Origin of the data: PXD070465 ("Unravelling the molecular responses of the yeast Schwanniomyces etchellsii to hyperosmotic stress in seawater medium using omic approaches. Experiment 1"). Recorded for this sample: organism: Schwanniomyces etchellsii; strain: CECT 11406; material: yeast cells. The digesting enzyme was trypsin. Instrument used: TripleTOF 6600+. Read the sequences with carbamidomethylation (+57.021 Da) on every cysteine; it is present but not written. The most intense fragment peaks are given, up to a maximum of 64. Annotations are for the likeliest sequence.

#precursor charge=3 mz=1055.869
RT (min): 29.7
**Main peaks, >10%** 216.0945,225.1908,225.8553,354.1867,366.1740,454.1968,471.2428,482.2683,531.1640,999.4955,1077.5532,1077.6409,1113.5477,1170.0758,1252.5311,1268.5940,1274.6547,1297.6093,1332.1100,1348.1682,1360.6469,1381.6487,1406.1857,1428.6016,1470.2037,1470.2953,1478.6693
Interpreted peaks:
999.4955 y20^2+
1113.5477 y22^2+
1170.0758 y23^2+
1348.1682 y27^2+
1470.2037 y29^2+
471.2428 b4
1268.5940 y12-18
216.0945 internal GSA
Candidate sequences:
- LIEDGADIIDIGGVSTRPGSAAPDIDEELAR - 0.60
- other - 0.40